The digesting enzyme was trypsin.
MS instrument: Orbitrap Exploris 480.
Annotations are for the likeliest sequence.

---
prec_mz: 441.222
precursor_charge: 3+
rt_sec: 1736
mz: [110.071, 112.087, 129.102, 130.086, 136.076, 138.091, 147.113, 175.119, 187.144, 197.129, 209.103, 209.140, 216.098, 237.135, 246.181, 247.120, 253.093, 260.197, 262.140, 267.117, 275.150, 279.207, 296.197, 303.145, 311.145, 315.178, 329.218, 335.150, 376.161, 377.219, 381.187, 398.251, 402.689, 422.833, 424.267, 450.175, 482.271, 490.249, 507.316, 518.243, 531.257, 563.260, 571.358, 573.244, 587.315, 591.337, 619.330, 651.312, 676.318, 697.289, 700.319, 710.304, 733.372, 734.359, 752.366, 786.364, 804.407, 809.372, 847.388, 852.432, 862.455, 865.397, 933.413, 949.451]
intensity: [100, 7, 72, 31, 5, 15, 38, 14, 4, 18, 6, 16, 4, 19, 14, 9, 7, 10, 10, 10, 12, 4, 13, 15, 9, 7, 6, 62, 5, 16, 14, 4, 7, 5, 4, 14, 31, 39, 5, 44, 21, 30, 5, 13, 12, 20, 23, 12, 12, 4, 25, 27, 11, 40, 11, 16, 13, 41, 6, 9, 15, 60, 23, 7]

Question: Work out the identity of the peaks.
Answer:
ion	m/z
y1	147.113
y2	260.197
y6	733.372
y7	804.407
b2	237.135
b4	381.187
b5	518.243
b7	676.318
b8++	402.689
b9	933.413
y1-H2O	129.102
y1-NH3	130.086
b8-H2O	786.364
a2	209.140
a5	490.249
H immonium	110.071

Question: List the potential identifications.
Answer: HVSGHASQEELK 99%

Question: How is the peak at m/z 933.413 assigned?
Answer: m/z: 933.413 | Ion: b9 | Description: the first 9 residues (HVSGHASQE), charge 1+

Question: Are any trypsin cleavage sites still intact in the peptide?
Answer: None present.

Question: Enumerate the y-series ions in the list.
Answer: y1, y2, y6 and y7.

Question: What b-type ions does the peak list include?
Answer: b2, b4, b5, b7, b8 and b9.